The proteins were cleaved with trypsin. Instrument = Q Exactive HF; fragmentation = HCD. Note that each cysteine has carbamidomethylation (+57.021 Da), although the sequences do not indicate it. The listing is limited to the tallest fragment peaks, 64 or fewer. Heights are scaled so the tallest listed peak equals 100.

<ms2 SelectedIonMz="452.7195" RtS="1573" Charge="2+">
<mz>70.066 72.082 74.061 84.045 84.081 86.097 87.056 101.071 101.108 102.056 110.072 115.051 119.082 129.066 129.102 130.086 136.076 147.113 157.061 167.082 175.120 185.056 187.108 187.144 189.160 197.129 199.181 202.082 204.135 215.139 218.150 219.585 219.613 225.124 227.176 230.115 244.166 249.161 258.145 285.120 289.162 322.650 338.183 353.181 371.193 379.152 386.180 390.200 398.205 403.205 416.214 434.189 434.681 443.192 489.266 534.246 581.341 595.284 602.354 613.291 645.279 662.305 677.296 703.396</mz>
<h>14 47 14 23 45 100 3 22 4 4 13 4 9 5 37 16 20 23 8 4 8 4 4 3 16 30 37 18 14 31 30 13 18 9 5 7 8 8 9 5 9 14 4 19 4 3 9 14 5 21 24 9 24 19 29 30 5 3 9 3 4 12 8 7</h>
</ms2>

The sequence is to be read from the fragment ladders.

Precursor at m/z 452.7195 and 2+, hence neutral mass 903.424 Da.

For the y series, read from the C-terminus and start from water plus a proton (19.018):
y1 175.120: +156.102 = R
y(n) 289.162: +114.042 = a mass that would fit N, or G + G
y(n) 403.205: +114.043 = N
y(n) 534.246: +131.041 = M
y(n) 662.305: +128.059 = Q
Final y -> MH+: 242.13 = possibly E + L/I, or K + N

Putting the steps together: (242.13 Da)QMN(114.042 Da)R. This is not a full sequence.

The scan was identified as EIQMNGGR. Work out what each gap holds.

The gap of 242.13 is EI, calculated 242.127.
The gap of 114.042 is GG, calculated 114.043.
Total: 903.423 Da calculated, 903.424 Da from the precursor.

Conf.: almost certain, 98%
Peak identities:
175.120 y1+ +R
289.162 y3+ +GG
403.205 y4+ +N
534.246 y5+ +M
662.305 y6+ +Q
371.193 b3+ +EIQ
386.180 y4-NH3+
645.279 y6-NH3+
225.124 b2-H2O+
353.181 b3-H2O+
102.056 a1+
215.139 a2+
84.045 imm(E-H2O)
86.097 imm(L/I)
87.056 imm(N)
101.071 imm(Q)
Probable co-eluting peptide: SNTIVGDAK [z=2] - y1+ 147.113, b2+ 202.082, y2+ 218.150, y4+ 390.200, b4+ 416.214, y5+ 489.266, y6+ 602.354, y7+ 703.396